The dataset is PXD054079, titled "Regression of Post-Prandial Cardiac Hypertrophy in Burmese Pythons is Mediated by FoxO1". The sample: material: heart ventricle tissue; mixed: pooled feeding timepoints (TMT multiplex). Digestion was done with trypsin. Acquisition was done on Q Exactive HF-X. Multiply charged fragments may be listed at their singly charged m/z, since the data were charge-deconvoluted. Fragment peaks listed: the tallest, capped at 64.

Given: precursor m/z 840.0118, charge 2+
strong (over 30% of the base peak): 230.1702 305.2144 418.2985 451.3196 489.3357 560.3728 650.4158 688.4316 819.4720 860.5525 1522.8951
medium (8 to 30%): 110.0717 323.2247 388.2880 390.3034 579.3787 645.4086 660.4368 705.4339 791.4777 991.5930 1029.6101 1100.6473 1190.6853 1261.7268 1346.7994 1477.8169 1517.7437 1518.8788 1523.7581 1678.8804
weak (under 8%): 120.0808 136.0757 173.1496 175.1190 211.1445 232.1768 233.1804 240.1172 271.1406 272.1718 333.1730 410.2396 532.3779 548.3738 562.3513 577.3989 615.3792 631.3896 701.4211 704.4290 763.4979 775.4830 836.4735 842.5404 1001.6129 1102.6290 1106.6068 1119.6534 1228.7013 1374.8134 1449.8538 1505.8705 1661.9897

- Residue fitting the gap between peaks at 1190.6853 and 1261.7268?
  Difference 71.0415, in line with alanine (A) (residue mass 71.0371).

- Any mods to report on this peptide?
  Yes, the following: a TMTpro tag on the N-terminus and a TMTpro tag on K10.

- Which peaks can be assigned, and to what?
  451.3196 -> y1; 579.3787 -> y2; 650.4158 -> y3; 763.4979 -> y4; 860.5525 -> y5; 991.5930 -> y6; 1119.6534 -> y7; 1190.6853 -> y8; 1261.7268 -> y9; 418.2985 -> b1; 489.3357 -> b2; 560.3728 -> b3; 688.4316 -> b4; 819.4720 -> b5; 1029.6101 -> b7; 1100.6473 -> b8; 1228.7013 -> b9; 562.3513 -> y2-17; 1102.6290 -> y7-17; 390.3034 -> a1; 532.3779 -> a3; 660.4368 -> a4; 791.4777 -> a5; 1001.6129 -> a7; 211.1445 -> internal-PL; 271.1406 -> internal-AAQ; 410.2396 -> internal-PLAQ; 305.2144 -> cleaved tag

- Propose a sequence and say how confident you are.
  [+304.2071]-IAAQMPLAQK[+304.2071] (prob. 99%)

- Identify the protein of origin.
  Dephospho-CoA kinase domain-containing protein (DCAKD, A0A9F2R5E7), residues 159 to 168.

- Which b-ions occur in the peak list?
  b1, b2, b3, b4, b5, b7, b8 and b9.

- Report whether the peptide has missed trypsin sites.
  None were missed.